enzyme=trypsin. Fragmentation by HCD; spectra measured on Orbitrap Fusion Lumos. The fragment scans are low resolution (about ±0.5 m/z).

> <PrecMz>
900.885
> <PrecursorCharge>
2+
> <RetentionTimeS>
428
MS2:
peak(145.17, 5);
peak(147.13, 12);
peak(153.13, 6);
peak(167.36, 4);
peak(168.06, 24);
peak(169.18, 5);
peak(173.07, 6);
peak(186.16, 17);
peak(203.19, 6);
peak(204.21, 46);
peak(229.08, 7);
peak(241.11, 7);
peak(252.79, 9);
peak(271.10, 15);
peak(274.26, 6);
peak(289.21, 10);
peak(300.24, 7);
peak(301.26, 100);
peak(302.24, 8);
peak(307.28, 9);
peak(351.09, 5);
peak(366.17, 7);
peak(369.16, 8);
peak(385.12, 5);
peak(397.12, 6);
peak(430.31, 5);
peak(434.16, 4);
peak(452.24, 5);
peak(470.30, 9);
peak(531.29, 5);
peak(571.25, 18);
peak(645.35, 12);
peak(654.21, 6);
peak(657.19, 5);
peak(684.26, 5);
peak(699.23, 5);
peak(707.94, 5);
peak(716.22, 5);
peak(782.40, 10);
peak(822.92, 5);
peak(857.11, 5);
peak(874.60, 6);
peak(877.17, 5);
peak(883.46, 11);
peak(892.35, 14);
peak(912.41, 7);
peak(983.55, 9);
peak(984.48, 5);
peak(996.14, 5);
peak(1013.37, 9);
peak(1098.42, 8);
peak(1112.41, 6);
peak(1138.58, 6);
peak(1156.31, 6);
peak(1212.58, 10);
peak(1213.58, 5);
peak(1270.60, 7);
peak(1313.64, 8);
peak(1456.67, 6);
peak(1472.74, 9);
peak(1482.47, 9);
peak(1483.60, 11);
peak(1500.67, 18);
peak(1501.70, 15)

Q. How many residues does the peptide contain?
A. The peptide has 17 residues.

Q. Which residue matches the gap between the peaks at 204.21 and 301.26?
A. With a residue mass of 97.05, proline (P) matches the gap of 97.05.

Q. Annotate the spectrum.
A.
147.13 → y1
204.21 → y2
301.26 → y3
430.31 → y4
531.29 → y5
645.35 → y6
782.40 → y7
983.55 → y9
1098.42 → y10
1212.58 → y11
1313.64 → y12
707.94 → y13^2
1501.70 → y14
300.24 → b3
1270.60 → b12
1500.67 → b14
186.16 → y2-H2O
369.16 → b4-H2O
470.30 → b5-H2O
571.25 → b6-H2O
1138.58 → b11-H2O
1482.47 → b14-H2O
1483.60 → b14-NH3
1472.74 → a14
984.48 → y9+i
1213.58 → y11+i

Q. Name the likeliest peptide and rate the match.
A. [Gln->pyro-Glu]-QTSSTTNDSNHNTEPGK
Match confidence: firm, 99%

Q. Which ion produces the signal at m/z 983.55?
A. You are looking at y9 at m/z 983.55, which corresponds to the last 9 residues (SNHNTEPGK), charge 1+.

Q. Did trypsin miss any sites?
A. No site was missed.

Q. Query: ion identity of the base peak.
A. The ion observed at m/z 301.26 is y3. It represents the last 3 residues (PGK), charge 1+.